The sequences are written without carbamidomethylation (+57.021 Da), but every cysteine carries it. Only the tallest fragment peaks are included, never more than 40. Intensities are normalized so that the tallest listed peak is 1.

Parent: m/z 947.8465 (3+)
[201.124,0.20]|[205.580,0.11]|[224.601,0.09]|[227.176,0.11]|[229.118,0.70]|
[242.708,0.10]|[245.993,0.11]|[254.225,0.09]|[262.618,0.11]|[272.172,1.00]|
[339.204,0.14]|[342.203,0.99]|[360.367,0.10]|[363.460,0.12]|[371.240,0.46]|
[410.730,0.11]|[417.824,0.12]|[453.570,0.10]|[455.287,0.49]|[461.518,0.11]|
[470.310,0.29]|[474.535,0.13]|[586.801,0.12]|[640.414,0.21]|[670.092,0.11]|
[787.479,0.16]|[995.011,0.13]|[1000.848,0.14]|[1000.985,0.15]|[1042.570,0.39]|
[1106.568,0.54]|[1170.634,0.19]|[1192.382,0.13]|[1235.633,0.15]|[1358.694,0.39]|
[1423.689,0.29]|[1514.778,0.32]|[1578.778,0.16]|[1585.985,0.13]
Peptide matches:
#1 DLLLLDVAPLSLGVGMQGDM[+15.9949]FGIVVPR 90%
Mods: oxidation on M20
Formula: C128H213N31O37S2
Monoisotopic mass: 2840.5180 Da
Mass error: -0.1 ppm
Explained intensity: 71%
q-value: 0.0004
Protein match: Ribosome-associated molecular chaperone SSB1 (SSB1, P11484)
Position in protein: 394-420
Taxon: Saccharomyces cerevisiae
Order not fixed by the main ion series: D1-L2, L5-A8, P9-L12, G13-Q17, G18-M20, G22-I23, P26-R27
Annotated peaks: 272.172 y2, 342.203 b3, 229.118 b2, 1106.568 y10, 455.287 b4, 371.240 y3, 1042.570 y10-CH4SO, 1358.694 y13-CH4SO, 1514.778 y15-CH4SO, 470.310 y4, 640.414 y6, 201.124 a2, 1170.634 y11-CH4SO, 1578.778 y15, 787.479 y7, 995.011 y19^2+, 227.176 int LL

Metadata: Organism(s): Saccharomyces cerevisiae. The study asks whether structural motifs in yeast nucleoporins drive co-translational assembly of nuclear pore subcomplexes. Quantitative mass spectrometry of StrepII-tagged Nsp1 pull-downs compared complex composition between Nup57 wild-type and Nup57 mutant strains (alpha-beta domain deletion and CCS1 chimeras with Nup82). Conditions of this sample: material: affinity pull-down eluate. Enzyme: trypsin. Source instrument: Orbitrap Fusion Lumos. The software merged each recognised isotope cluster into one peak at charge 1.